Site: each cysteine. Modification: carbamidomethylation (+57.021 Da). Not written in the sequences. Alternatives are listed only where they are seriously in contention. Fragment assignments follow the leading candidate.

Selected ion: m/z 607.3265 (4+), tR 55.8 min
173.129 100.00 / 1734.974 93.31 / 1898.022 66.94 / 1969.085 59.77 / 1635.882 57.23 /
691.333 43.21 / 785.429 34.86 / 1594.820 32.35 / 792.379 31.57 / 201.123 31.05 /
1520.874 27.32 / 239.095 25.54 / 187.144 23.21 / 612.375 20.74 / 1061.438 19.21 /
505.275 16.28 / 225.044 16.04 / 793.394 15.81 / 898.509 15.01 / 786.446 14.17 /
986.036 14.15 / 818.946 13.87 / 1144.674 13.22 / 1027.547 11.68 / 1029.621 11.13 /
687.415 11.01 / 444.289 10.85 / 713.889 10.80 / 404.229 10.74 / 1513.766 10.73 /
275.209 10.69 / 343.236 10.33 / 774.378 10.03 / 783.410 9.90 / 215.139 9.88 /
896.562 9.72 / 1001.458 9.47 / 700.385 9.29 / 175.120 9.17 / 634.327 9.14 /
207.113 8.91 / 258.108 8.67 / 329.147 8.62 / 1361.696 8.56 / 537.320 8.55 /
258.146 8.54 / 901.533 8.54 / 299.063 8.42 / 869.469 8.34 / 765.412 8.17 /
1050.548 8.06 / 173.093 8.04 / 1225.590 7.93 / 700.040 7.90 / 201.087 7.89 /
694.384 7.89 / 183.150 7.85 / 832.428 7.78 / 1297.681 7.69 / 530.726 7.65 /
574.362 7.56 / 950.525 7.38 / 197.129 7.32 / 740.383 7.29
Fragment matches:
  275.209 y2+
  574.362 y5+
  901.533 y8+
  1029.621 y9+
  1144.674 y10+
  687.415 y12++
  1520.874 y13+
  1635.882 y14+
  1734.974 y15+
  1898.022 y16+
  1969.085 y17+
  700.040 y18+++
  201.123 b2+
  258.146 b3+
  173.129 a2+
  173.093 int(AE-CO)
  201.087 int(AE)
  258.108 int(GAE)
  329.147 int(GAEA)
Candidate: SLGAEAYVDFTKDKDIVEAVKK [99%]
Molecular formula: C109H176N26O36; Monoisotopic mass: 2425.2741 Da; Backbone bonds with an ion: 14 of 21; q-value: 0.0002; Observed mass: 2425.277 Da

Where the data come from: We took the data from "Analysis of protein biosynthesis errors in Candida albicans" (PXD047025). The sample derives from Candida albicans. Sample conditions: strain: T0; genotype: wild type; material: cells; medium: YPD; time: exponential phase (OD 1.0-1.5). enzyme=trypsin. Spectra from Q Exactive.